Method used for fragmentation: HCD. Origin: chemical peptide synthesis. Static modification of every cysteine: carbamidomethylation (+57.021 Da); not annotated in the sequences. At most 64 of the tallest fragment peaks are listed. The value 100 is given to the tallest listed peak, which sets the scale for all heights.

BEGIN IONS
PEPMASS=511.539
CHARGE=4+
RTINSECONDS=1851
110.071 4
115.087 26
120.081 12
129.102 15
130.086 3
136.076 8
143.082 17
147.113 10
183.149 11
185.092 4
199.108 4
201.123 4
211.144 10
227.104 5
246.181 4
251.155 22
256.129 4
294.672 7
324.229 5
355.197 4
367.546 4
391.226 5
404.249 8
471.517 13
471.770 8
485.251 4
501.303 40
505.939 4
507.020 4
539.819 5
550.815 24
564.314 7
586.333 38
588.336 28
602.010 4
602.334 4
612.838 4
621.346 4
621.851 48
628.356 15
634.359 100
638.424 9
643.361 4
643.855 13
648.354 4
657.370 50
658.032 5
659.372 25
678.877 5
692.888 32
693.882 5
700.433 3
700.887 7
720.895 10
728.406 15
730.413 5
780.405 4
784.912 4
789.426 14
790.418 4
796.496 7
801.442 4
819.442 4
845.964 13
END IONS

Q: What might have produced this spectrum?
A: AAPLLHTRLPGDAAASPSAVK (prob. 99%)

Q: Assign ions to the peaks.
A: Imm-H (110.071), a2 (115.087), y1-H2O (129.102), y1-NH3 (130.086), b2 (143.082), y1 (147.113), internal PL-CO (183.149), internal SP (185.092), internal PL (211.144), y2 (246.181), y5++ (251.155), internal ASP (256.129), y6++ (294.672), internal PLL (324.229), internal PSAV (355.197), y4 (404.249), y5 (501.303), y17+++ (564.314), y6 (588.336), y18+++ (602.010), b12++ (621.851), y19+++ (634.359), b13++ (657.370), y20+++ (658.032), y7 (659.372), b14++ (692.888), y15++ (720.895), b15++ (728.406), y8 (730.413), y16++ (789.426), y9 (801.442), y17++ (845.964)

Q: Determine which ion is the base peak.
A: m/z 634.359 is labelled y19+++, which refers to the last 19 residues (PLLHTRLPGDAAASPSAVK), charge 3+.

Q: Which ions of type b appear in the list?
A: b2, b12, b13, b14 and b15.